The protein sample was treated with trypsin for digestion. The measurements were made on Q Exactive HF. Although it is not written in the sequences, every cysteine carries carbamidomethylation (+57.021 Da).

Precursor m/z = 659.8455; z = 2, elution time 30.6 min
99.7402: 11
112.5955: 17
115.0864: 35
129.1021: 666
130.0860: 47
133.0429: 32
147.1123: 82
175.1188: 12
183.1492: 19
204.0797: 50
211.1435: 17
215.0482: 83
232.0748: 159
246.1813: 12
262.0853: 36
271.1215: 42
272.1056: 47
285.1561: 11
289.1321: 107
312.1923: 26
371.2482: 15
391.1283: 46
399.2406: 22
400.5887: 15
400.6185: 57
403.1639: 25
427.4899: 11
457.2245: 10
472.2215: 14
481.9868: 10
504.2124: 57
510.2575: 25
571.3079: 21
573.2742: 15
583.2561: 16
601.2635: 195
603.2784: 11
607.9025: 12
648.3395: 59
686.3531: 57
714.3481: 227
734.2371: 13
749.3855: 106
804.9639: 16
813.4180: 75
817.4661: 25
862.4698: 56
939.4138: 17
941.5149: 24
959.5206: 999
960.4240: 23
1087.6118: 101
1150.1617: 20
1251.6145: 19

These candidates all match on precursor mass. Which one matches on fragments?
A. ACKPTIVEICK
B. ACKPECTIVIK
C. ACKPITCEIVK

Pick C, ACKPITCEIVK.

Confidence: almost certain, 99%
Fragment ions:
  959.5206 y8
  129.1021 y1-H2O
  714.3481 int(PITCEI)
  601.2635 int(PITCE)
  232.0748 b2
  289.1321 int(CK)
  749.3855 y6
  1087.6118 y9
  147.1123 y1
  648.3395 y5
  504.2124 int(ITCE)
  862.4698 y7
  204.0797 a2
  130.0860 y1-NH3
  391.1283 int(TCE)
  262.0853 int(TC)
  133.0429 Imm-C(cam)
  312.1923 int(PIT)
  403.1639 int(CEI)
  941.5149 y8-H2O
  960.4240 b8
  183.1492 int(PI-CO)
  211.1435 int(PI)
  472.2215 int(PITC)
  246.1813 y2
  457.2245 b4